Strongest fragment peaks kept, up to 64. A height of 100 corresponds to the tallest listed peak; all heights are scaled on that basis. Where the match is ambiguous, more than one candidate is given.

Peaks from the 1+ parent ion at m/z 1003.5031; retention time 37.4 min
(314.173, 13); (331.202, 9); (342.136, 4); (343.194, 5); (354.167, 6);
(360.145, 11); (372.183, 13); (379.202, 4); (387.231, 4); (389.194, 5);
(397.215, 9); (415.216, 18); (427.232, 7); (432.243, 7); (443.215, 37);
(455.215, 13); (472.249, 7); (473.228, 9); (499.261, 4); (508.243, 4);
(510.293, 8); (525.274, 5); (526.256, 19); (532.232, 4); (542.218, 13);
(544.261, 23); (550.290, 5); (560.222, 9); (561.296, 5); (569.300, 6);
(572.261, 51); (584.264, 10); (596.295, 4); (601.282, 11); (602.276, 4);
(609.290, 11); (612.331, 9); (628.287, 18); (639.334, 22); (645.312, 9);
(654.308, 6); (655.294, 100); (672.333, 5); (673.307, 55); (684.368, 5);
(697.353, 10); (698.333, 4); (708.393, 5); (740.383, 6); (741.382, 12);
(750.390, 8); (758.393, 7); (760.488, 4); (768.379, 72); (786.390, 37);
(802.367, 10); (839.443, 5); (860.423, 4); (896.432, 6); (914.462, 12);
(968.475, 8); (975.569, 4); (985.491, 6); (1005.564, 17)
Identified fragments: 314.173 -> b3 | 331.202 -> y3 | 342.136 -> internal-ETE-H2O | 354.167 -> internal-EIE-H2O | 360.145 -> internal-ETE | 372.183 -> internal-EIE | 415.216 -> a4 | 443.215 -> b4 | 472.249 -> internal-TELQ | 473.228 -> internal-EIET | 526.256 -> b5-H2O | 544.261 -> b5 | 561.296 -> y5 | 645.312 -> a6 | 655.294 -> b6-H2O | 672.333 -> y6-H2O | 673.307 -> b6 | 758.393 -> a7 | 768.379 -> b7-H2O | 786.390 -> b7 | 896.432 -> b8-H2O | 914.462 -> b8 | 985.491 -> prec-H2O
Peptide call: AEIETELQA
How sure: 0.70
Competing matches: AEIEETLQA (0.20)
More than one peptide fits the precursor and some of the fragments.

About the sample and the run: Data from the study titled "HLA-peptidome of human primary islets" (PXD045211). Sampled organism(s): Homo sapiens. Sample details: material: pancreatic islets; clinical group: non-diabetic donor; treatment: none (untreated); extract: HLA class I-bound peptides (W6/32 immunoprecipitation). The spectra come from peptides that were not subjected to protease digestion. Analysis was carried out on timsTOF SCP.